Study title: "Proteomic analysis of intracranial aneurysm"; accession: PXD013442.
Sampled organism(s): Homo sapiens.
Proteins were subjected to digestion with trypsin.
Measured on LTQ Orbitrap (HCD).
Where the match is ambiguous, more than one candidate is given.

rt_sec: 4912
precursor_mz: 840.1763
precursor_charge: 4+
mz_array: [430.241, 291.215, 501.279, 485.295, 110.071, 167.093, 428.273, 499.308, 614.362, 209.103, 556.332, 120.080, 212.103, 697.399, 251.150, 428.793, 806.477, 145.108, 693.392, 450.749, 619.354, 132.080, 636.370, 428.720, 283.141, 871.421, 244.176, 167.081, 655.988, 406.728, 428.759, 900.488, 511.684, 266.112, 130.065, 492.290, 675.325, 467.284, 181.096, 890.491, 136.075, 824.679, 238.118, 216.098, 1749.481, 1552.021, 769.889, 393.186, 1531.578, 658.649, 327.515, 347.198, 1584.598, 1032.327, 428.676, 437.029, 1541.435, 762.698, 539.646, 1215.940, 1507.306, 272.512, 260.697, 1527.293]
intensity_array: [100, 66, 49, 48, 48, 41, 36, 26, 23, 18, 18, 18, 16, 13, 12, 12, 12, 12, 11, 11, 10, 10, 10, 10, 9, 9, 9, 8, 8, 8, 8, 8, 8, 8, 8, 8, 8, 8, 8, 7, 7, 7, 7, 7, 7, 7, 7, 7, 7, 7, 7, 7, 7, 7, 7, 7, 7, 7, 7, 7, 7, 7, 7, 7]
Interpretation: (+144.10)-VADALTNAVAHVDDM(+15.99)PNALSALSDLHAH(+57.02)K(+144.10), probability 0.20; alternatively (+144.10)-VADALTNAVAHVDDMP(+15.99)NALSALSDLHAH(+57.02)K(+144.10), probability 0.15
Same sequence; the site is what is uncertain.
Peak assignments, taking the likeliest candidate: b3 at 430.241 | y1 at 291.215 | b4 at 501.279 | y2 at 485.295 | H immonium at 110.071 | b5 at 614.362 | int. AH at 209.103 | y3 at 556.332 | int. PN at 212.103 | b6-H2O at 697.399 | int. LH at 251.150 | y5 at 806.477 | intact tag at 145.108 | y4 at 693.392 | int. PNA at 283.141 | b1 at 244.176 | b8 at 900.488 | y2-H2O at 467.284 | int. TN at 216.098 | y4^2+ at 347.198